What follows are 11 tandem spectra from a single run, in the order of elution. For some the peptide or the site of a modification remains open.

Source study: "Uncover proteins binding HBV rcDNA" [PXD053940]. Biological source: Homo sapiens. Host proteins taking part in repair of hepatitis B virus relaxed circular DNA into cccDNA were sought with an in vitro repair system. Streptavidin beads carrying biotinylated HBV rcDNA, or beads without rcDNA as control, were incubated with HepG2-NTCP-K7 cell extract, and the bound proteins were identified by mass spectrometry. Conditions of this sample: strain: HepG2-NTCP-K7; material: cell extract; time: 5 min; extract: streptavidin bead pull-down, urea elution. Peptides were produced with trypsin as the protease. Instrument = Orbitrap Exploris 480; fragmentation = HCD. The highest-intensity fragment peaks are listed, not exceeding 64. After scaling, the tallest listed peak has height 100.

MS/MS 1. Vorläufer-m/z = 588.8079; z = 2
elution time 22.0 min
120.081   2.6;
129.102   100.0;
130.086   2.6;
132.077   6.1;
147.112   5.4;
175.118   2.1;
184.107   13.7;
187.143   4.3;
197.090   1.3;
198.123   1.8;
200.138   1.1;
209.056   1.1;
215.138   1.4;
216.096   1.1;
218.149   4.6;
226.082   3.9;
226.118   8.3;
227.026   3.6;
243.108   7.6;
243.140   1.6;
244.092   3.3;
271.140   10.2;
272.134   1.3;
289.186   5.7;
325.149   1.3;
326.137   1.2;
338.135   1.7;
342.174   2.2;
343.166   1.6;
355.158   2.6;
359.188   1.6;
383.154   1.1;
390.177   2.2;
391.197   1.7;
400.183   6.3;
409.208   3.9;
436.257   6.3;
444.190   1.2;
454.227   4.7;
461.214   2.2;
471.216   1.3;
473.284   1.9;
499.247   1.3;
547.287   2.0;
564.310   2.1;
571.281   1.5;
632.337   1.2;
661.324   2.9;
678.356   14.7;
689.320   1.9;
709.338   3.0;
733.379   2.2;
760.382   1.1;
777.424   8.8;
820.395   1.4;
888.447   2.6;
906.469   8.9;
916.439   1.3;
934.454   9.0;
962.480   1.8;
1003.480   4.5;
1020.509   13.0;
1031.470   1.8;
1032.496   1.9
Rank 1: (+57.02)-VNEVNQFAAK (0.85)
Modifications: carbamidomethylation on the N-terminus | Monoisotopic mass: 1175.5935 Da
Peaks accounted for: y1 147.112, y2 218.149, y3 289.186, y4 436.257, y5 564.310, y6 678.356, y7 777.424, y8 906.469, y9 1020.509, b2 271.140, b3 400.183, b4 499.247, y1-NH3 130.086, y2-H2O 200.138, y5-NH3 547.287, y6-NH3 661.324, y8-H2O 888.447, y9-NH3 1003.480, b3-NH3 383.154, a1 129.102, int. NE-CO 216.096, int. NE-H2O 226.082, int. NQ 243.108, int. NE 244.092, int. VNQ 342.174, int. NQF 390.177, int. NQFA 461.214, int. EVNQ 471.216, immonium F 120.081

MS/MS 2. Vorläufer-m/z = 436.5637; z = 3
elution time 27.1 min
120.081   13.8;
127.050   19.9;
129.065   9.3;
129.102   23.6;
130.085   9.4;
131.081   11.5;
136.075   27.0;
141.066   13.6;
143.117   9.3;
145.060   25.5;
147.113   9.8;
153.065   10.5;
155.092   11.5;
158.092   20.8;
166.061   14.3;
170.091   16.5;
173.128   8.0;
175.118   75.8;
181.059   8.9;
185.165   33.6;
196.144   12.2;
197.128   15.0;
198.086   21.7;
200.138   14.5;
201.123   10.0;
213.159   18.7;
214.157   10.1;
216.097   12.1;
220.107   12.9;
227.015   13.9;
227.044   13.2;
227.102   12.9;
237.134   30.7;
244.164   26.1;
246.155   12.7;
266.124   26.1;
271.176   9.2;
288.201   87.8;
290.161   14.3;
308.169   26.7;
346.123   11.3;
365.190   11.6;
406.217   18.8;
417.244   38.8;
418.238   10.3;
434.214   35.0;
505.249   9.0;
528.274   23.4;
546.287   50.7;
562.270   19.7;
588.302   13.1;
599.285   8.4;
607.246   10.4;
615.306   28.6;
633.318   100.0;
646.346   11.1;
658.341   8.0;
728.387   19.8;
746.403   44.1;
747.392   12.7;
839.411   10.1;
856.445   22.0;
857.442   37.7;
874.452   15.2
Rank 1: unknown

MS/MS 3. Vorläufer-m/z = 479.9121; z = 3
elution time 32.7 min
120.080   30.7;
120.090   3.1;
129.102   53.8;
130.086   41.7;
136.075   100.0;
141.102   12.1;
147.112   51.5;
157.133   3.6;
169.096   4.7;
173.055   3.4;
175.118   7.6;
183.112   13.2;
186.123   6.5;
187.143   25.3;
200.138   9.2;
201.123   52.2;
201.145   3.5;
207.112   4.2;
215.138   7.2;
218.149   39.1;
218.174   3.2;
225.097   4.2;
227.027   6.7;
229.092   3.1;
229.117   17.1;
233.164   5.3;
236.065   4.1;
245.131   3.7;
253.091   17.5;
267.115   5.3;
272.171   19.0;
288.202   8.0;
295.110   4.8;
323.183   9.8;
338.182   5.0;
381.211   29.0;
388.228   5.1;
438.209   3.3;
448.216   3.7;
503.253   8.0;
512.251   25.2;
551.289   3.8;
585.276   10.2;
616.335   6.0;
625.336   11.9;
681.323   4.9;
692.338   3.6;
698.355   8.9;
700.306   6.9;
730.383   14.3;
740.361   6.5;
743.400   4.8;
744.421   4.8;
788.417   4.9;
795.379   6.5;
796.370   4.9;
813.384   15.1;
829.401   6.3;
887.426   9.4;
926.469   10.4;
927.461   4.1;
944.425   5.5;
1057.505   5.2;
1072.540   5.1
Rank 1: LDHK(+57.02)FDLMYAK (0.50) / LDH(+57.02)KFDLMYAK (0.15) / (+57.02)-LDHKFDLMYAK (0.10)
Peaks accounted for, assuming the first: y1 147.112, y2 218.149, y3 381.211, y4 512.251, y5 625.336, y6 740.361, y7 887.426, y8 1072.540, b2 229.117, b4 551.289, b5 698.355, b6 813.384, b7 926.469, b8 1057.505, y1-H2O 129.102, y1-NH3 130.086, y2-H2O 200.138, b5-NH3 681.323, b6-H2O 795.379, a2 201.123, a3 338.182, int. DH-CO 225.097, int. LM 245.131, int. DH 253.091, int. MY-CO 267.115, int. MY 295.110, int. HK(+57.02) 323.183, int. DHK(+57.02) 438.209, int. K(+57.02)FD 448.216, int. DHK(+57.02)F 585.276, immonium F 120.080, immonium Y 136.075

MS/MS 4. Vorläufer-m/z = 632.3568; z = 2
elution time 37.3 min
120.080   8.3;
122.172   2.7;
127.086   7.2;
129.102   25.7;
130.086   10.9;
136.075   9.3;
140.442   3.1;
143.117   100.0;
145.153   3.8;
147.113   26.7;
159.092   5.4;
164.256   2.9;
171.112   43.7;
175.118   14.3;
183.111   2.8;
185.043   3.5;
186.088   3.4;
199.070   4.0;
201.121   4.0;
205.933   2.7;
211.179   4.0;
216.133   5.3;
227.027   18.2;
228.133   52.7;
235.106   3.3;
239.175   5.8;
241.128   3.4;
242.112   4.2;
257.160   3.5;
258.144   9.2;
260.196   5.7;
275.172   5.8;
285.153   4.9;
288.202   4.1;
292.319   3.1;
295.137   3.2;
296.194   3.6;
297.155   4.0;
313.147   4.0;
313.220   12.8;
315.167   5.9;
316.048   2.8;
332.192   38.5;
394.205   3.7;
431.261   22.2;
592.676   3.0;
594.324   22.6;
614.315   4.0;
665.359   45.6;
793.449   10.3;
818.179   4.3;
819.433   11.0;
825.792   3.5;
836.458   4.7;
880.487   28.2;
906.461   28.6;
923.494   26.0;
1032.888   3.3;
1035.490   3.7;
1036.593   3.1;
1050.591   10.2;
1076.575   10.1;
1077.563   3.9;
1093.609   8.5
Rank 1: GLGLSK(+43.01)AYVGQK (0.90)
Modifications: carbamylation on K6 | Monoisotopic mass: 1262.6983 Da
Peaks accounted for: y1 147.113, y2 275.172, y3 332.192, y4 431.261, y5 594.324, y6 665.359, y7 836.458, y8 923.494, y10 1093.609, b2 171.112, b3 228.133, y1-H2O 129.102, y1-NH3 130.086, y2-H2O 257.160, y2-NH3 258.144, y3-NH3 315.167, y7-NH3 819.433, y8-NH3 906.461, y10-NH3 1076.575, a2 143.117, int. LS-H2O 183.111, int. GQ 186.088, int. LS 201.121, int. AY 235.106, int. VGQ 285.153, immonium Y 136.075

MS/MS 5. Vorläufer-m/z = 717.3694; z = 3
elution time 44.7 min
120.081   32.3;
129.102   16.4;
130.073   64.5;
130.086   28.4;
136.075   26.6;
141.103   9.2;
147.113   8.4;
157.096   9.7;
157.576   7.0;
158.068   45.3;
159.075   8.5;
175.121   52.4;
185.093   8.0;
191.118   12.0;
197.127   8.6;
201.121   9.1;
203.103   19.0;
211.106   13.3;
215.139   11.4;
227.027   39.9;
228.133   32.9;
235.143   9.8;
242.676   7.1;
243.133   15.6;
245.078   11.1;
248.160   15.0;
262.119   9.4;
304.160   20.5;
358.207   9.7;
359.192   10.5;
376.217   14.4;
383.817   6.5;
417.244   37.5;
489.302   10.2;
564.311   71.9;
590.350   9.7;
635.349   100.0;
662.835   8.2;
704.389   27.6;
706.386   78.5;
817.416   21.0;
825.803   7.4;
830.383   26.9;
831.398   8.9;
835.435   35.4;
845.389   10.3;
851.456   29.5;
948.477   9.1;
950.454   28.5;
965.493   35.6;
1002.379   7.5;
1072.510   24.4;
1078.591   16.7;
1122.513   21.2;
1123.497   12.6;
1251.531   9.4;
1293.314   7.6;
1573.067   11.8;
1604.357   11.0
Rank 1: VQEK(+57.02)C(+57.02)QLEINFNTLQTK (0.50) / VQE(+57.02)KC(+57.02)QLEINFNTLQTK (0.15)
Peaks accounted for, assuming the first: y1 147.113, y2 248.160, y3 376.217, y4 489.302, y5 590.350, y6 704.389, y7 851.456, y8 965.493, y9 1078.591, b2 228.133, b6 830.383, b8 1072.510, b13 2+ 831.398, y1-H2O 129.102, y1-NH3 130.086, y3-H2O 358.207, y3-NH3 359.192, y8-NH3 948.477, b2-NH3 211.106, immonium F 120.081

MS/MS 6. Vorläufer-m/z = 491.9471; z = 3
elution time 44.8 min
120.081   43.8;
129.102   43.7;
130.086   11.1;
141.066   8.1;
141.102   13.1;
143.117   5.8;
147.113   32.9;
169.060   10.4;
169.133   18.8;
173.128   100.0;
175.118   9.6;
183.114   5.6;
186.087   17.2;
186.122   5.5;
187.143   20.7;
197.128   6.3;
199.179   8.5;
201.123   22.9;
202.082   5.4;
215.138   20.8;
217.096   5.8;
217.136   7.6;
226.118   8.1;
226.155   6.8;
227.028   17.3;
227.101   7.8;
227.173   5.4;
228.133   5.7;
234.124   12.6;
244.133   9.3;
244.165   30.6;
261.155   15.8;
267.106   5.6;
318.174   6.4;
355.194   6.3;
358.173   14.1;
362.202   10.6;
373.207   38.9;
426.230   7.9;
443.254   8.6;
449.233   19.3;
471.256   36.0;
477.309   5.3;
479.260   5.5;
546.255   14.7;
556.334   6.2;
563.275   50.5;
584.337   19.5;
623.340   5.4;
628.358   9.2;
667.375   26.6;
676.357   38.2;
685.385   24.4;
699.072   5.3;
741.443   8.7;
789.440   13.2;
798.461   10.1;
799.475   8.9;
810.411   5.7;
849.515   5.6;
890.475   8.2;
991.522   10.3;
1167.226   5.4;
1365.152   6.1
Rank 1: (+57.02)-KGDILTLLNSTNK (0.65) / K(+57.02)GDILTLLNSTNK (0.05)
Peaks accounted for, assuming the first: y1 147.113, y2 261.155, y3 362.202, y4 449.233, y5 563.275, y6 676.357, y7 789.440, y8 890.475, b1 186.122, b3 358.173, b4 471.256, b5 584.337, b6 685.385, b7 798.461, y1-H2O 129.102, y1-NH3 130.086, y2-NH3 244.133, y5-NH3 546.255, b2-NH3 226.118, b6-H2O 667.375

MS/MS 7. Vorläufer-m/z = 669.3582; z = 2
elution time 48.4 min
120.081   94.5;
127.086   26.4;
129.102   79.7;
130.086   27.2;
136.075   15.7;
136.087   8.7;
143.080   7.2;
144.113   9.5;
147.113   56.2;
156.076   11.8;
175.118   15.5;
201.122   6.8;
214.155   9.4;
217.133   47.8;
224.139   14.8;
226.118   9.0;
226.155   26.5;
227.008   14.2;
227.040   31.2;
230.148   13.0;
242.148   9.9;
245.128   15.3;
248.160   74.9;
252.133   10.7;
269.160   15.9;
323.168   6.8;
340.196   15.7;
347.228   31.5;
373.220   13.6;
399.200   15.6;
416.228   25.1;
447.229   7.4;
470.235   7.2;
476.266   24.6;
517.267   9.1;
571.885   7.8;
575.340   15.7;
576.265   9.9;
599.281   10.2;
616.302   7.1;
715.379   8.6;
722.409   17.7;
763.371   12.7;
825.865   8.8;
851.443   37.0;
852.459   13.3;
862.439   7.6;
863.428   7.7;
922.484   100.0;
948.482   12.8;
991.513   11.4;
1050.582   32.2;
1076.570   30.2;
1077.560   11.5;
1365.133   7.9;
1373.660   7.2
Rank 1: (+43.01)-FPKAEFVEVTK (0.85)
Modifications: carbamylation on the N-terminus | Monoisotopic mass: 1336.7027 Da
Peaks accounted for: y1 147.113, y2 248.160, y3 347.228, y4 476.266, y5 575.340, y6 722.409, y7 851.443, y8 922.484, y9 1050.582, b3 416.228, b5 616.302, b6 763.371, b7 862.439, y1-H2O 129.102, y1-NH3 130.086, y2-H2O 230.148, b3-NH3 399.200, b4-NH3 470.235, b5-NH3 599.281, int. VT 201.122, int. PK 226.155, immonium F 120.081

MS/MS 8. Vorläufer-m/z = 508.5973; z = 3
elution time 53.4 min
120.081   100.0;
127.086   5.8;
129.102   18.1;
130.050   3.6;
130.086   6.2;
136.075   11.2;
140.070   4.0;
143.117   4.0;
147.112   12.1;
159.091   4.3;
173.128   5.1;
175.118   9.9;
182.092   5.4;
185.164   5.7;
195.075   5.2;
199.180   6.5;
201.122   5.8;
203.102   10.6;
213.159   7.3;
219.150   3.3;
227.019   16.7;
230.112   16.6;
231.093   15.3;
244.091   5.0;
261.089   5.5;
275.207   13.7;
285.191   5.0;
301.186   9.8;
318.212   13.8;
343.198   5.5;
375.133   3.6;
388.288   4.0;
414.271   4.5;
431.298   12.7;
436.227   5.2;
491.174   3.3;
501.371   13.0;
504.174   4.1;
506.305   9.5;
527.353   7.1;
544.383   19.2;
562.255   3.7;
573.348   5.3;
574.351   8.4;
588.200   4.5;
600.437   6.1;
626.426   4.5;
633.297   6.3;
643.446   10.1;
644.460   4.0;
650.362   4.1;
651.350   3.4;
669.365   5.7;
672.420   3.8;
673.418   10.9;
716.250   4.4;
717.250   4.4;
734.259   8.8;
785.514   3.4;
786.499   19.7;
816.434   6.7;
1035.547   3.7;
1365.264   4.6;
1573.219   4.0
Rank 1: TEMENEFVLIK(+43.01)K (0.90)
Modifications: carbamylation on K11 | Monoisotopic mass: 1522.7701 Da
Peaks accounted for: y1 147.112, y2 318.212, y3 431.298, y4 544.383, y5 643.446, b2 231.093, b4 491.174, b6 734.259, y1-H2O 129.102, y1-NH3 130.086, y2-NH3 301.186, y3-NH3 414.271, y4-NH3 527.353, y5-NH3 626.426, b5-NH3 588.200, b6-H2O 716.250, b6-NH3 717.250, a2 203.102, int. VL-CO 185.164, int. VL 213.159, int. EN 244.091, int. EM 261.089, int. IK(+43.01) 285.191, int. MEN 375.133, int. EMEN 504.174, immonium F 120.081

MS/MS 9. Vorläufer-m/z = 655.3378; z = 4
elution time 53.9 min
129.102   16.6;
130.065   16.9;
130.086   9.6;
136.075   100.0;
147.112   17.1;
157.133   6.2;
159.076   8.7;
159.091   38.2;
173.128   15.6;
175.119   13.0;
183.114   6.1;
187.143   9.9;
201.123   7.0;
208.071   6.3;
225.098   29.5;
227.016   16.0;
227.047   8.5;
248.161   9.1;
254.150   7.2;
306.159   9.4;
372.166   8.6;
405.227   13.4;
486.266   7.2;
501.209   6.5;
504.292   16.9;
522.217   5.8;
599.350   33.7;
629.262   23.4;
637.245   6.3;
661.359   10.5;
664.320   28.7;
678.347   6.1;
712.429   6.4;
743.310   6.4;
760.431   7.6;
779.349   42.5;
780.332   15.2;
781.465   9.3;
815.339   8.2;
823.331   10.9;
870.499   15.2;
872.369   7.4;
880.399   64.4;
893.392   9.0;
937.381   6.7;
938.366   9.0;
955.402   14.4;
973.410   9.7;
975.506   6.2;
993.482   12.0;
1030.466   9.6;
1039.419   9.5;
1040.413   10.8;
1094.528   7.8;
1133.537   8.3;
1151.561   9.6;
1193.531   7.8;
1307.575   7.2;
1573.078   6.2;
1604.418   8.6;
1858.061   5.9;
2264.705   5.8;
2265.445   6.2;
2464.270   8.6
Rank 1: K(+43.01)KDALLSALSIQNYHLEC(+57.02)NETK (0.70) / KK(+43.01)DALLSALSIQNYHLEC(+57.02)NETK (0.15)
Peaks accounted for, assuming the first: y1 147.112, y2 248.161, y6 780.332, y7 893.392, y8 1030.466, y9 1193.531, y10 1307.575, b4 486.266, b5 599.350, b6 712.429, b8 870.499, y1-H2O 129.102, y1-NH3 130.086, y20-NH3 2+ 1151.561, b7-H2O 781.465, immonium Y 136.075

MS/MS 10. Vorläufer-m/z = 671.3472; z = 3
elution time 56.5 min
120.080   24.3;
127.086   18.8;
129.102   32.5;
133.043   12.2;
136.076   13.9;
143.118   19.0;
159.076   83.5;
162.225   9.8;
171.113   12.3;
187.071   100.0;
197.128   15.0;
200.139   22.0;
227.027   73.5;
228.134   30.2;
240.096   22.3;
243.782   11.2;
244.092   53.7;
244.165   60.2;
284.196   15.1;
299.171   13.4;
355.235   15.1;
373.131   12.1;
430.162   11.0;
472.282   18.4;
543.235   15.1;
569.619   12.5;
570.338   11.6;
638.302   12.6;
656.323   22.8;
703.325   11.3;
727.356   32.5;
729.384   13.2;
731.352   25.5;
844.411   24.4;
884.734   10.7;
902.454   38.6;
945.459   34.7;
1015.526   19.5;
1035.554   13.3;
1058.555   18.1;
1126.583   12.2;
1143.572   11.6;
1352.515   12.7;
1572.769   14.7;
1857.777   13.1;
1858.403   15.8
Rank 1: DAGEGLLAVQITDQEGK(+43.01)PK (0.90)
Modifications: carbamylation on K17 | Monoisotopic mass: 2011.0222 Da
Peaks accounted for: y2 244.165, y4 472.282, y6 729.384, y7 844.411, y8 945.459, b2 187.071, b3 244.092, b4 373.131, b6 543.235, b7 656.323, b8 727.356, y1-H2O 129.102, y4-NH3 2+ 228.134, a2 159.076, int. GL-CO 143.118, int. GL 171.113, int. GLL 284.196, int. AVQ 299.171, int. GLLA 355.235

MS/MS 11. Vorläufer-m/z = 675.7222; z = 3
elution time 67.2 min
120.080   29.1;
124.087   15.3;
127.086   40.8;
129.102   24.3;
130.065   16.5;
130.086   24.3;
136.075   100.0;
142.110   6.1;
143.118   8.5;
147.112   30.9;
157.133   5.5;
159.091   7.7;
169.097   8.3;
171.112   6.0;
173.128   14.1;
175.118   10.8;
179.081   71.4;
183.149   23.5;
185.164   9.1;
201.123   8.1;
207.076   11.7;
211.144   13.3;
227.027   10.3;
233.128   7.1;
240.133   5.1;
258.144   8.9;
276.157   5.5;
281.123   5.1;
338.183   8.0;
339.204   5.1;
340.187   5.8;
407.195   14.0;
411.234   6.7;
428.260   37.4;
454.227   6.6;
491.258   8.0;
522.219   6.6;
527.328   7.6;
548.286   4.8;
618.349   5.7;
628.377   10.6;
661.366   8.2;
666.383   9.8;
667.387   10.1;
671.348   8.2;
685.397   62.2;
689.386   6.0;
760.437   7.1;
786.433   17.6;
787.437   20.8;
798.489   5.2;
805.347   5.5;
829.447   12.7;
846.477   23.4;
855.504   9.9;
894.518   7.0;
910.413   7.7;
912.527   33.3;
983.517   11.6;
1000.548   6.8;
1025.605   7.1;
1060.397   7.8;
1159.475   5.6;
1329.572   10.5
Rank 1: LPLQDVYK(+43.01)IGGIGTVPVGR (0.90)
Modifications: carbamylation on K8 | Monoisotopic mass: 2024.1419 Da
Peaks accounted for: y1 175.118, y4 428.260, y5 527.328, y6 628.377, y7 685.397, y8 798.489, y9 855.504, y10 912.527, y11 1025.605, y15 2+ 787.437, b2 211.144, b6 666.383, b7 829.447, b8 1000.548, y4-NH3 411.234, y7-H2O 667.387, y10-H2O 894.518, b8-NH3 983.517, a2 183.149, int. IG-CO 143.118, int. IG 171.112, int. TV-CO 173.128, int. TV 201.123, int. GTV-H2O 240.133, int. GTV 258.144, int. PLQ 339.204, int. PLQD 454.227, immonium Y 136.075